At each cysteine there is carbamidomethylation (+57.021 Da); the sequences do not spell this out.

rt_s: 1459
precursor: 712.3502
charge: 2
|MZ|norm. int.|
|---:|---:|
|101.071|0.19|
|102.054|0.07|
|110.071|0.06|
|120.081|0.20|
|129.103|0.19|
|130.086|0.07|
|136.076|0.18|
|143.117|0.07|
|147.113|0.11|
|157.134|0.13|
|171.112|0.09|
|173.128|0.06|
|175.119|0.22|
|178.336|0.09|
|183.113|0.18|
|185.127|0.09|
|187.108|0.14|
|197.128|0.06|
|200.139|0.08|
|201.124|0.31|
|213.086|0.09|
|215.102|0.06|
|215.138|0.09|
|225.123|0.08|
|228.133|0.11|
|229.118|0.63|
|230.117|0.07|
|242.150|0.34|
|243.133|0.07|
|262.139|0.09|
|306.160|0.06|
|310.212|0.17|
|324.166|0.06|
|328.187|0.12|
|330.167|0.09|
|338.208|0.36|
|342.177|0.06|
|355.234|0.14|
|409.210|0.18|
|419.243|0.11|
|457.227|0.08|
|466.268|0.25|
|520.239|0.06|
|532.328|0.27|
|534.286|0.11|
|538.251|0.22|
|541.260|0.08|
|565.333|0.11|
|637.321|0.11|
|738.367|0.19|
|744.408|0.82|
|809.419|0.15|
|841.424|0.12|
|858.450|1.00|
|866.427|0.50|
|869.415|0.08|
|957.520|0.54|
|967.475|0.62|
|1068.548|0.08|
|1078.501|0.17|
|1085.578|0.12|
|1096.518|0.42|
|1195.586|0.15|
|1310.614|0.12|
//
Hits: {"LDVETGATVEFDK": 0.99}
Precursor mass error: -1.4 ppm | Explained intensity: 40% | Backbone bonds with an ion: 11 of 12 | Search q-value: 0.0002
Peak annotations:
| m/z | ion |
|---|---|
| 229.118 | b2 |
| 967.475 | y9 |
| 866.427 | y8 |
| 1096.518 | y10 |
| 201.124 | a2 |
| 538.251 | y4 |
| 120.081 | immonium F |
| 129.103 | y1-H2O |
| 738.367 | y6 |
| 409.210 | y3 |
| 1078.501 | y10-H2O |
| 1195.586 | y11 |
| 328.187 | b3 |
| 1310.614 | y12 |
| 637.321 | y5 |
| 147.113 | y1 |
| 262.139 | y2 |
| 330.167 | internal VET |
| 457.227 | b4 |
| 130.086 | y1-NH3 |
| 102.054 | immonium E |
| 520.239 | y4-H2O |

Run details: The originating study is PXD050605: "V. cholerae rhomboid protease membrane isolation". The sample was prepared from Vibrio cholerae O1 biovar El Tor str. N16961. Sample details: strain: N16961; material: membrane fraction; fraction: gel band 10. Cleaved with trypsin. Mass spectrometer used: Orbitrap Fusion Lumos.